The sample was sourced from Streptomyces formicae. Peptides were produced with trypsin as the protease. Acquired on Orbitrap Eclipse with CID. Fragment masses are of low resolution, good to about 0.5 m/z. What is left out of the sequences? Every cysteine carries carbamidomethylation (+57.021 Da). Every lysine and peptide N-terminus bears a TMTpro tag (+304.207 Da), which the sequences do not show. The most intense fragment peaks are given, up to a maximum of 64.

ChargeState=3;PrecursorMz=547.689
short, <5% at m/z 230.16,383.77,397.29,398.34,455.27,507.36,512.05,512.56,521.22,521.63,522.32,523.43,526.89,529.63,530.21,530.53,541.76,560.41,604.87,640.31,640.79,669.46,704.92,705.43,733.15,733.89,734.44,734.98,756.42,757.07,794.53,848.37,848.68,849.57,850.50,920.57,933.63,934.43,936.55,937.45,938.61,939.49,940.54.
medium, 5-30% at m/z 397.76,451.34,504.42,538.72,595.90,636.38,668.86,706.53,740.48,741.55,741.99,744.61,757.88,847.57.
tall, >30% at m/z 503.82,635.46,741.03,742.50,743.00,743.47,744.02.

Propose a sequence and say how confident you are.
{"GKPDLAK": "confident"}

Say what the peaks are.
503.82 -> b4²⁺, 635.46 -> y3, 397.76 -> b2²⁺, 847.57 -> y5, 636.38 -> y3 13C, 595.90 -> b6²⁺, 451.34 -> y1, 522.32 -> y2, 560.41 -> b5²⁺, 794.53 -> b2, 523.43 -> y2 13C, 848.37 -> y5 13C

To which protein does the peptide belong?
Oligopeptide ABC transporter, periplasmic oligopeptide-binding protein OppA (KY5_5630, A0A291QGG7), residues 394 to 400.

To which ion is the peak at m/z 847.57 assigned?
m/z 847.57 is assigned as y5, that is, the last 5 residues (PDLAK), charge 1+.

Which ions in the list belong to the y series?
y1, y2, y3 and y5.

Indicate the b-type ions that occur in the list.
b2, b4, b5 and b6.